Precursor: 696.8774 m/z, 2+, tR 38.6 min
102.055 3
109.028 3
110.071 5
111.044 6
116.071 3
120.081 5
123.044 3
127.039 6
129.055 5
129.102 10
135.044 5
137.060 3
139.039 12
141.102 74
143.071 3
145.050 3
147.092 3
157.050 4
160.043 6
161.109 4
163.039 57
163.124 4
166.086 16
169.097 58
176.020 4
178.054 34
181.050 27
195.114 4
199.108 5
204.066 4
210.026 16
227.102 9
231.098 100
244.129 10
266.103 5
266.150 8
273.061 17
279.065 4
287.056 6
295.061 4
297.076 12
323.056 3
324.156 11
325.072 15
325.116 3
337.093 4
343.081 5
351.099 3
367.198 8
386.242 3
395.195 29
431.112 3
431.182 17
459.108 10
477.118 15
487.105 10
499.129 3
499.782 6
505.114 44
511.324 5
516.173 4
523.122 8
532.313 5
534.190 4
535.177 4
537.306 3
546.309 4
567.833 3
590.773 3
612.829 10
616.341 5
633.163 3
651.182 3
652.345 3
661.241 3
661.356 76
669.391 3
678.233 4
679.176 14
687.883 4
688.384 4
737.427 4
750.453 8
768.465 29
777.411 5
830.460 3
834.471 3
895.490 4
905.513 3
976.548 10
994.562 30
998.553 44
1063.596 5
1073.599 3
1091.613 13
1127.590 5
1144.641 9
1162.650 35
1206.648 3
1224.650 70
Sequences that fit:
1. APPEPATLKGTVPD, 99%
PTMs: none | Formula: C62H101N15O21 | Theoretical neutral mass: 1391.7296 Da | Mass error: +7.6 ppm | Share of listed intensity explained: 49% | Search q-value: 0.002 | Source protein: Calpastatin (CAST, P20810) | Measured neutral mass: 1391.740 Da | Order taken from the database: P5-A6, T7-L8, G10-T11, P13-D14
Assignments:
231.10 → y2
830.46 → y8
998.55 → y10
499.78 → y10^2
1127.59 → y11
1224.65 → y12
612.83 → y12^2
661.36 → y13^2
169.10 → b2
266.15 → b3
395.20 → b4
777.41 → b8
905.51 → b9
1063.60 → b11
1162.65 → b12
1206.65 → y12-H2O
652.35 → y13-H2O^2
1144.64 → b12-H2O
141.10 → a2
367.20 → a4
195.11 → internal PP
199.11 → internal PE-CO
227.10 → internal PE
324.16 → internal PPE
386.24 → internal KGTV
511.32 → internal PATLK
102.06 → imm E

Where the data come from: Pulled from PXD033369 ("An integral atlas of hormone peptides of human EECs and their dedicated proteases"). organism=Homo sapiens. Experimental condition: genotype: CPE knockout. Which protease was used? None; the peptides were measured undigested. Instrument used: Orbitrap Exploris 480.